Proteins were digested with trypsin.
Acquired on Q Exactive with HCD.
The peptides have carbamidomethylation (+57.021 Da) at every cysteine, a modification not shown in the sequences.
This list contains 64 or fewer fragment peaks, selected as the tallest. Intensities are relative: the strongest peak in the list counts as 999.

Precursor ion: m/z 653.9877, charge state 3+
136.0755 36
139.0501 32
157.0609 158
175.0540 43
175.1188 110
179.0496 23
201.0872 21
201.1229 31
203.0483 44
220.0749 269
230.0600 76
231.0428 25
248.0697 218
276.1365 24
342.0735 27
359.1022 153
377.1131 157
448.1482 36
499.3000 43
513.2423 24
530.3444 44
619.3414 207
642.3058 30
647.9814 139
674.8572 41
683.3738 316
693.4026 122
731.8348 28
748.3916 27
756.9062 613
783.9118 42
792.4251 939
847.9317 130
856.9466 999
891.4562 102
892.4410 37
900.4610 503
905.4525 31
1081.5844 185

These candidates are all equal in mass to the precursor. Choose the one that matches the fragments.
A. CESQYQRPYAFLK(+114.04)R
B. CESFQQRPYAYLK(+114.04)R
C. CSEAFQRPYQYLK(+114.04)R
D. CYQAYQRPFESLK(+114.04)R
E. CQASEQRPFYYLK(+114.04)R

C; CSEAFQRPYQYLK(+114.04)R. How many b and y ions match? 5 for A, 6 for B, 13 for C, 3 for D and 4 for E.

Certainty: confident
Marked peaks:
imm. Y: 136.0755
y1: 175.1188
int(EA): 201.0872
a2: 220.0749
b2-H2O: 230.0600
b2: 248.0697
int(FQ): 276.1365
b3-H2O: 359.1022
b3: 377.1131
b4: 448.1482
y3: 530.3444
y8^2: 619.3414
p-H2O^3: 647.9814
y9-NH3^2: 674.8572
y9^2: 683.3738
y4: 693.4026
y10-NH3^2: 748.3916
y10^2: 756.9062
y11-NH3^2: 783.9118
y11^2: 792.4251
y12-H2O^2: 847.9317
y12^2: 856.9466
y13-H2O^2: 891.4562
y13^2: 900.4610
y7: 1081.5844